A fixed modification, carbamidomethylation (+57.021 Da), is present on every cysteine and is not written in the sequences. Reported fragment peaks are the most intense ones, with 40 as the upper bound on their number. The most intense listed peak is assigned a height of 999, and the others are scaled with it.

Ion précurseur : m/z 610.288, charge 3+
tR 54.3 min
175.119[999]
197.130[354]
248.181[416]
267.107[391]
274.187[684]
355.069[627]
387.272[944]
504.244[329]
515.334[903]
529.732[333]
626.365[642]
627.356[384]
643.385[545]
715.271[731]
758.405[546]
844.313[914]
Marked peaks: 175.119: y1; 274.187: y2; 387.272: y3; 515.334: y4; 643.385: y5; 758.405: y6; 715.271: b6; 844.313: b7; 626.365: y5-NH3; 267.107: int EH
Top candidate: STEHMEELNDQQIVR
Confidence in the match: 99%
Chemical formula: C74H121N23O29S
Calculated monoisotopic mass: 1827.8421 Da
Share of listed intensity explained: 75%
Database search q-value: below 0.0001
From protein: Lysine--tRNA ligase (lysS, Q04LI2)
Protein's organism: Streptococcus pneumoniae
Observed mass: 1827.842 Da

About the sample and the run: Species listed for the study: Streptococcus pneumoniae TIGR4 and Streptococcus pneumoniae D39. Recorded for this sample: strain: TIGR4; genotype: wild type; material: cell lysate; extract: size-exclusion fractions 4-5, >10 kDa, SDS-PAGE band. Enzyme used for proteolysis: trypsin. Mass spectrometer: Q Exactive HF.